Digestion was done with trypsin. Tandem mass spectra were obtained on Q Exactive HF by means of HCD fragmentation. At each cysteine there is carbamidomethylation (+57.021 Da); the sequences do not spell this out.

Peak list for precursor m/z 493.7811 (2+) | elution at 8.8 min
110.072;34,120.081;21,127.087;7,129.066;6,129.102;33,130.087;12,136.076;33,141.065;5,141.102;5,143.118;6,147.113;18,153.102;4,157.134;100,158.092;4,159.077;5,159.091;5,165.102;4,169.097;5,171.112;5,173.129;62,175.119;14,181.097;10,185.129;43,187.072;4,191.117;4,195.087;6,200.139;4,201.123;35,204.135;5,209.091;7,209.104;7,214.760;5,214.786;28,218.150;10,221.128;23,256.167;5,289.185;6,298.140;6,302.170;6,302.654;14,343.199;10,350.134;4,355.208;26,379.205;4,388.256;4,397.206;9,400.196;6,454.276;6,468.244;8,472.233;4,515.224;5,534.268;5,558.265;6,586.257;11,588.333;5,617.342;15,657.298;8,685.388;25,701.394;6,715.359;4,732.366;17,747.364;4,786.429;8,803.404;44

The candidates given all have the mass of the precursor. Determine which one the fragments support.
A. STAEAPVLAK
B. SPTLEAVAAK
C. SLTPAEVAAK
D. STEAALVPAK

It is C, SLTPAEVAAK. Matched b and y ions by option: 2 for A, 5 for B, 10 for C and 2 for D.

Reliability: 99%
Fragment matches: y1 at 147.113 | y2 at 218.150 | y3 at 289.185 | y4 at 388.256 | y6 at 588.333 | y7 at 685.388 | y7 2+ at 343.199 | y8 at 786.429 | b2 at 201.123 | b3 at 302.170 | y1-H2O at 129.102 | y1-NH3 at 130.087 | y2-H2O at 200.139 | a2 at 173.129 | internal PAE at 298.140 | internal PAEV at 397.206 | internal PAEVA at 468.244